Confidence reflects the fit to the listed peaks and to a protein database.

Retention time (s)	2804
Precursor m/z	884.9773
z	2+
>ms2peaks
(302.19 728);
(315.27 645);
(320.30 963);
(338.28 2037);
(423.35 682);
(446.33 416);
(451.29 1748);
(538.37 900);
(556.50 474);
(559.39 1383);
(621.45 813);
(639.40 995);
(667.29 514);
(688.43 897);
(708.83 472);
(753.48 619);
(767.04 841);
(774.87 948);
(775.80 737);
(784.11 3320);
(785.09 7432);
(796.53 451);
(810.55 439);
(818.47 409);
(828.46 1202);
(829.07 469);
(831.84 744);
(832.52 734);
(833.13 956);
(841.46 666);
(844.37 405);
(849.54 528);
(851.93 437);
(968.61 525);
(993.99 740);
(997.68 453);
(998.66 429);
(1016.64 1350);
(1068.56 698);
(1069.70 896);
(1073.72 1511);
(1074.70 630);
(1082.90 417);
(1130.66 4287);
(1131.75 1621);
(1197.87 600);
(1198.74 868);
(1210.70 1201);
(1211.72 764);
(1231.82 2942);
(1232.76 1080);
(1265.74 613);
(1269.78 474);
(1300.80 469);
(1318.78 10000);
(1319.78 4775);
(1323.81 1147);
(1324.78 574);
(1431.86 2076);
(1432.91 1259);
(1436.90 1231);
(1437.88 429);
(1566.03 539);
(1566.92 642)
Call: LSHISTGGGASLELLEGK - 99%
Precursor mass error: +1.9 ppm | Share of listed intensity explained: 75% | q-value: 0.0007 | From protein: Phosphoglycerate kinase (PGKS, Q66PT2)
Ions assigned: y4 (446.33); y5 (559.39); y6 (688.43); y10 (1016.64); y11 (1073.72); y12 (1130.66); y13 (1231.82); y14 (1318.78); y15 (1431.86); y16^2 (785.09); y17^2 (828.46); b3 (338.28); b4 (451.29); b5 (538.37); b6 (639.40); b8 (753.48); b9 (810.55); b11 (968.61); b13 (1210.70); b14 (1323.81); b15 (1436.90); b16 (1566.03); y3-18 (315.27); y14-18 (1300.80); b3-18 (320.30); b6-18 (621.45); a4 (423.35); y11 13C (1074.70); y12 13C (1131.75); b13 13C (1211.72); y13 13C (1232.76); y14 13C (1319.78); b14 13C (1324.78); y15 13C (1432.91); b15 13C (1437.88); b16 13C (1566.92)

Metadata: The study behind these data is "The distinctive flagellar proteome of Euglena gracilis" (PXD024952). Sample organism: Euglena gracilis. Digested with trypsin. Instrument: LTQ Orbitrap Velos; fragmentation: CID. Fragments were measured at unit resolution, so match them within 0.5 m/z.